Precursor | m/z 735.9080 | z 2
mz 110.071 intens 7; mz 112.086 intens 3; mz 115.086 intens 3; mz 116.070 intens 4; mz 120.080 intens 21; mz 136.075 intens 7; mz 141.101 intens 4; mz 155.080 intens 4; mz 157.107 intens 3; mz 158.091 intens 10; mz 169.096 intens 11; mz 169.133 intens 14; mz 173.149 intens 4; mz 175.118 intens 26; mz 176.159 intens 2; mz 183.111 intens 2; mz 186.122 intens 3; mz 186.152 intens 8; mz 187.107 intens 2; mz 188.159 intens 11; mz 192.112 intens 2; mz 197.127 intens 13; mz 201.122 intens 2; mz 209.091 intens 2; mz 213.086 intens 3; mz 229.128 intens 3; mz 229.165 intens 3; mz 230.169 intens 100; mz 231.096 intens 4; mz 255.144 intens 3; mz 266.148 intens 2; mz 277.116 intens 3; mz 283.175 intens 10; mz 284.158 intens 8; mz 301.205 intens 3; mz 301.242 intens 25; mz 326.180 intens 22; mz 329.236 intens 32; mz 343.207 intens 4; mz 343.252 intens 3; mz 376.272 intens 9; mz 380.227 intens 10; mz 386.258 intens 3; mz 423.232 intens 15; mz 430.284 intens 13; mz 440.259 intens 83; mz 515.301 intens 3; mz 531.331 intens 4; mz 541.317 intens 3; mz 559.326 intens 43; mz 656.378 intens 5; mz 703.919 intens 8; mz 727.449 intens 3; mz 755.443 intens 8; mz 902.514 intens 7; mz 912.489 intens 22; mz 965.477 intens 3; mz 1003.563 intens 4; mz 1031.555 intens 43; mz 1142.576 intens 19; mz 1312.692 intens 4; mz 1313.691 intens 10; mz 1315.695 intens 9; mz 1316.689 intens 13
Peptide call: [TMT6plex]-VTEPVFEPPAR (prob. 99%)
Monoisotopic mass: 1469.8081 Da
Intensity explained: 78%
Cleavages seen: 9 of 10
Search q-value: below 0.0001
From protein: Matrix remodeling-associated protein 8 (Mxra8, Q5XI43)
Location: 290-300
Observed mass: 1469.801 Da
Labelled peaks: {"230.169": "tag ion", "440.259": "y4", "559.326": "b3", "1031.555": "b7", "329.236": "b1", "175.118": "y1", "301.242": "a1", "326.180": "y3-17", "912.489": "y8", "120.080": "immonium F", "1142.576": "y10", "423.232": "y4-17", "169.133": "PV-28 internal", "430.284": "b2", "197.127": "PV internal", "169.096": "PA internal", "158.091": "y1-17", "755.443": "b5", "902.514": "b6", "656.378": "b4", "343.207": "y3", "231.096": "TE internal", "1003.563": "a7", "141.101": "PA-28 internal", "531.331": "a3", "229.128": "y2-17", "541.317": "b3-18", "727.449": "a5", "277.116": "FE internal", "112.086": "immonium R-17", "157.107": "y1-18", "213.086": "TE-18 internal", "266.148": "PPA internal"}

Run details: Organisms in this study: Mus musculus and Rattus norvegicus. For digestion, trypsin was used. Data acquired on Q Exactive HF.